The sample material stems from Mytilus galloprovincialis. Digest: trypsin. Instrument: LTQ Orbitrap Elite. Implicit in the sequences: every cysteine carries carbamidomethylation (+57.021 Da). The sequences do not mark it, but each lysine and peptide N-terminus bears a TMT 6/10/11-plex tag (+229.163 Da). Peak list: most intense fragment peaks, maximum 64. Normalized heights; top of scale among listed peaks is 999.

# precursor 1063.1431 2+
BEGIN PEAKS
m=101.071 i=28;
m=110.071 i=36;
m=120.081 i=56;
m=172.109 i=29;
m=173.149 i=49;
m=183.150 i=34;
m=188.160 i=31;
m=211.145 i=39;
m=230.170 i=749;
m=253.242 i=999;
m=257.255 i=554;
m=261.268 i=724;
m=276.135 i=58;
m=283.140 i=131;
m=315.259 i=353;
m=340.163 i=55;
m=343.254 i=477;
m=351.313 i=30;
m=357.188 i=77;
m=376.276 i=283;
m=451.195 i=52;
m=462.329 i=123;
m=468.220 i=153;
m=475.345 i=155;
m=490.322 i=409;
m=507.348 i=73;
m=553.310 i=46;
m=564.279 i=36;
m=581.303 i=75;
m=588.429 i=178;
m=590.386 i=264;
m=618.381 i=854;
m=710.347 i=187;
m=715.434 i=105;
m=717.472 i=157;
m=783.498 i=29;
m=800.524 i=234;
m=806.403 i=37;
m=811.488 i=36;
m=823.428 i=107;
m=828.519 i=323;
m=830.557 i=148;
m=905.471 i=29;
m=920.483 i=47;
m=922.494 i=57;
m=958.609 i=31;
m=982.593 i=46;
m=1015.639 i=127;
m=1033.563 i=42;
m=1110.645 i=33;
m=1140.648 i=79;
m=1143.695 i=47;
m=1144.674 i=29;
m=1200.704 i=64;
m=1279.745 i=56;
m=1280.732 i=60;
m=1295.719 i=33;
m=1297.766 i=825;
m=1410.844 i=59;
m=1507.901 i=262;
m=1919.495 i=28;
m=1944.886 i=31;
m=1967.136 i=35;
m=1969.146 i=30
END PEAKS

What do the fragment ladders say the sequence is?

Charge 2+ and m/z 1063.1431 put the neutral mass of the precursor at 2124.272 Da.

y series, C-terminal residue first, counted from water plus a proton (19.018):
y1 376.276: +357.258 = K(+229.16)
y2 475.345: +99.069 = V
y3 588.429: +113.084 = L/I
y4 717.472: +129.043 = E
y5 830.557: +113.085 = L/I
y6 958.609: +128.052 = Q
y7 1015.639: +57.030 = G
y8 1143.695: +128.056 = Q
y10 1297.766: +154.071 = a mass that would fit G + P
y11 1410.844: +113.078 = L/I
y12 1507.901: +97.057 = P
Last y -> MH+ (whole peptide): 617.38 = an unread stretch

The b-ion series, read from the N-terminus, with a start of 1.007 (one proton):
b1 343.254: +342.247 = L/I with the terminal +229.16
b2 490.322: +147.068 = F
b3 618.381: +128.059 = Q
b4 715.434: +97.053 = P
b5 828.519: +113.085 = L/I
b7 982.593: +154.074 = a mass that would fit G + P
b8 1110.645: +128.052 = Q

Reading, N- to C-terminus: LFQPL[gap 154.074]QGQLELVK (unresolved stretches are given as masses). Mass does not tell L from I, so L stands for either.

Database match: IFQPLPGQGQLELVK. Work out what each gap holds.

PG accounts for the 154.074 gap (calc. 154.074).
Its calculated mass is 2124.271 Da, and the precursor gives 2124.272.

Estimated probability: 99%
What each peak is: 101.071 = imm Q | 120.081 = imm F | 183.150 = internal PL-28 | 211.145 = internal PL | 230.170 = tag ion | 276.135 = internal FQ | 283.140 = internal PGQ | 315.259 = a1 | 340.163 = internal PGQG | 343.254 = b1 | 376.276 = y1 | 462.329 = a2 | 468.220 = internal PGQGQ | 475.345 = y2 | 490.322 = b2 | 581.303 = internal PGQGQL | 588.429 = y3 | 590.386 = a3 | 618.381 = b3 | 715.434 = b4 | 717.472 = y4 | 800.524 = a5 | 811.488 = b5-17 | 828.519 = b5 | 830.557 = y5 | 958.609 = y6 | 982.593 = b7 | 1015.639 = y7 | 1110.645 = b8 | 1143.695 = y8 | 1280.732 = y10-17 | 1297.766 = y10 | 1410.844 = y11 | 1507.901 = y12